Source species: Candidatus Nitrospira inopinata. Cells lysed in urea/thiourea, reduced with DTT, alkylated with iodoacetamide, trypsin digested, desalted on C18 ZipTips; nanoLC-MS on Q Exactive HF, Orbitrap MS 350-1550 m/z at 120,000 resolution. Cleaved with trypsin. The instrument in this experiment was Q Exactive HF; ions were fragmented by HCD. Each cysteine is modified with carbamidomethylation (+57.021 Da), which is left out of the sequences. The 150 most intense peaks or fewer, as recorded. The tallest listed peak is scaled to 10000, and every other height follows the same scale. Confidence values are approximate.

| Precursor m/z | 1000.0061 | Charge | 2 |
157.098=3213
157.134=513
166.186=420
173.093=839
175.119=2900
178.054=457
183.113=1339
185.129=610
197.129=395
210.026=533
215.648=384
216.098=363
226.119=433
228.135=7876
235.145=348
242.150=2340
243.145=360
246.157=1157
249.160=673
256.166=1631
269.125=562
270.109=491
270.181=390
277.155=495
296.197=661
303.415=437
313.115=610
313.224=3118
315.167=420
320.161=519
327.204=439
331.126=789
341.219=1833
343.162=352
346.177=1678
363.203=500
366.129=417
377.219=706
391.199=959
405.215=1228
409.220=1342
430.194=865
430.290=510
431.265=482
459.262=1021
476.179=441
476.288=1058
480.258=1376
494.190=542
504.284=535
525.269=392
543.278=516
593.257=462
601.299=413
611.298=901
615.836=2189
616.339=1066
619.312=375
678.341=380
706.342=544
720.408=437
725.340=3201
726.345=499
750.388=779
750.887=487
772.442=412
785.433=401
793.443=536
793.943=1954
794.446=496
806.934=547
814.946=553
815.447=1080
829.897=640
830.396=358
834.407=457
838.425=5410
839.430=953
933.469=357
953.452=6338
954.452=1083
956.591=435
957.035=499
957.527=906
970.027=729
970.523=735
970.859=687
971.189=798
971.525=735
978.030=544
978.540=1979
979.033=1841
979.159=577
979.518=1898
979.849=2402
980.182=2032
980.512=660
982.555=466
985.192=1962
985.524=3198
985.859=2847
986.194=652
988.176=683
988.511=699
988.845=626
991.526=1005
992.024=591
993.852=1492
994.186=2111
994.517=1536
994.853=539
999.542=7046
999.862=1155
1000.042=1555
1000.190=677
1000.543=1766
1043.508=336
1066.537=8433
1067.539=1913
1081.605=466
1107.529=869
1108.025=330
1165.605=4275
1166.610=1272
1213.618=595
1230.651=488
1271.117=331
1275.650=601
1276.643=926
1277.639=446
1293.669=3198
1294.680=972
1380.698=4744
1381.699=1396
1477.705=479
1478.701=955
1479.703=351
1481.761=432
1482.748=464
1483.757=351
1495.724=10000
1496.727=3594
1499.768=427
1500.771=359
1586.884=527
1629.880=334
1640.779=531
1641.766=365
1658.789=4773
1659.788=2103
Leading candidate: VGALYDSQVIDINMAYAR, probability 99%
PTMs: none
Molecular formula: C88H139N23O28S
Intensity explained: 56%
Cleavages seen: 16 of 17
Species: Candidatus Nitrospira
Stretches of unproven order: V1-G2
Fragment ions: 157.098 = b2 | 157.134 = int. AL-CO | 175.119 = y1 | 185.129 = int. AL | 216.098 = int. SQ | 228.135 = b3 | 242.150 = int. GAL | 246.157 = y2 | 249.160 = int. LY-CO | 277.155 = int. LY | 313.115 = int. DSQ-H2O | 313.224 = a4 | 315.167 = int. SQV | 331.126 = int. DSQ | 341.219 = b4 | 343.162 = int. DIN | 366.129 = int. YDS | 405.215 = int. GALY | 409.220 = y3 | 430.194 = int. DSQV | 476.288 = a5 | 480.258 = y4 | 494.190 = int. YDSQ | 504.284 = b5 | 601.299 = b6-H2O | 611.298 = y5 | 619.312 = b6 | 706.342 = b7 | 725.340 = y6 | 726.345 = y6 M+1 | 829.897 = y14++ | 830.396 = y14++ M+1 | 834.407 = b8 | 838.425 = y7 | 839.430 = y7 M+1 | 933.469 = b9 | 953.452 = y8 | 954.452 = y8 M+1 | 1066.537 = y9 | 1067.539 = y9 M+1 | 1165.605 = y10 | 1166.610 = y10 M+1 | 1275.650 = y11-H2O | 1276.643 = y11-NH3 | 1277.639 = y11-NH3 M+1 | 1293.669 = y11 | 1294.680 = y11 M+1 | 1380.698 = y12 | 1381.699 = y12 M+1 | 1477.705 = y13-H2O | 1478.701 = y13-NH3 | 1479.703 = y13-NH3 M+1 | 1495.724 = y13 | 1496.727 = y13 M+1 | 1640.779 = y14-H2O | 1658.789 = y14 | 1659.788 = y14 M+1